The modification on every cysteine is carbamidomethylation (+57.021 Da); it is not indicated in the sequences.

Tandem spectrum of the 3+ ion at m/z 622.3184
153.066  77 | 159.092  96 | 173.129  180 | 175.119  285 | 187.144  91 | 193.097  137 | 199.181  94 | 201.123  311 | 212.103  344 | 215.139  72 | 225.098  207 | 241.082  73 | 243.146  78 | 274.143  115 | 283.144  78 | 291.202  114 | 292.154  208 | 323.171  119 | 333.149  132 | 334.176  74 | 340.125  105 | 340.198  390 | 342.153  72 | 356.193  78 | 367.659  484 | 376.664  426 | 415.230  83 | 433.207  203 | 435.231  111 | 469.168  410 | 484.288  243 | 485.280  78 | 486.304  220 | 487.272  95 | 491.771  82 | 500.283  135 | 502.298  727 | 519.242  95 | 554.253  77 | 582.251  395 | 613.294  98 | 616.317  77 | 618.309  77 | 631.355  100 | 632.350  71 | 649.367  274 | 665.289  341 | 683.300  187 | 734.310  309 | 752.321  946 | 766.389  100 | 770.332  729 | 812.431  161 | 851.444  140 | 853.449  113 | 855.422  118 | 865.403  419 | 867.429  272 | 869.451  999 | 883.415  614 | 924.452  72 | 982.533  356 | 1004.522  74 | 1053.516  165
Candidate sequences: none found

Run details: Sample origin: Homo sapiens. Sample conditions: material: purified recombinant MRN complex with ATM and DNA; strain: Expi293F (expression host); treatment: BS3 crosslinking with 80 bp dsDNA, ATP and ATM; extract: in-gel trypsin digest. Protease: trypsin. Mass spectrometer used: Orbitrap Exploris 480. Note that fragments of known charge are reported as if singly charged.